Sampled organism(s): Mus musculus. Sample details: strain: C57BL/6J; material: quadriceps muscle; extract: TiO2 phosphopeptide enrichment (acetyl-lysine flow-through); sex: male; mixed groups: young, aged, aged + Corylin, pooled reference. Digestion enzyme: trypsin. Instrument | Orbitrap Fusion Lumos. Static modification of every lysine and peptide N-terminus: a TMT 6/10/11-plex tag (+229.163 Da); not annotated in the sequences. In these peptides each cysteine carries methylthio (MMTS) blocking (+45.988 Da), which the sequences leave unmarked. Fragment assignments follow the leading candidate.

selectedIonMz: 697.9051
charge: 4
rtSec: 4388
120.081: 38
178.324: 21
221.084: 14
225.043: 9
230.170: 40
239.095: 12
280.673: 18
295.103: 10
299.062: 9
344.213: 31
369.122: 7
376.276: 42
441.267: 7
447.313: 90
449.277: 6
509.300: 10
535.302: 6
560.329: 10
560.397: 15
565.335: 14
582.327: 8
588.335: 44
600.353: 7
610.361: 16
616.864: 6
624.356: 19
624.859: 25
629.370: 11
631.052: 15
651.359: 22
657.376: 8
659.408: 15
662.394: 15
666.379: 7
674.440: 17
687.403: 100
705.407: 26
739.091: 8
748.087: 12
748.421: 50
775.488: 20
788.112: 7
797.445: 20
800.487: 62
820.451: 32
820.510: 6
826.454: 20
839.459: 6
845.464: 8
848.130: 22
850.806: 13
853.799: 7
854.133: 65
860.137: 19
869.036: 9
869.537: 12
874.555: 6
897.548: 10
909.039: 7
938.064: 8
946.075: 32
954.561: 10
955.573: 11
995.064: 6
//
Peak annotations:
mz,ion
376.276,y1
447.313,y2
560.397,y3
674.440,y4
775.488,y5
874.555,y6
995.064,y14++
344.213,b1
441.267,b2
588.335,b3
687.403,b4
800.487,b5
897.548,b6
954.561,b7
820.510,y11-H3PO4++
869.036,y12-H3PO4++
946.075,y14-H3PO4++
909.039,b13-H3PO4++
659.408,a4
120.081,imm. F
230.170,whole tag
869.537,y12-H3PO4++ M+1
955.573,b7 M+1
Top hit: NPFVLPGPPKS[Phospho]LEVTNIAK - firm, 99%
Modified residues: phosphorylation on S11
Formula: C118[13C]12H214N26[15N]3O35P
Calculated monoisotopic mass: 2787.5908 Da
Precursor error: +0.2 ppm
Explained intensity: 50%
Backbone bonds with an ion: 13 of 18
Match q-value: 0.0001
Protein's organism: Mus musculus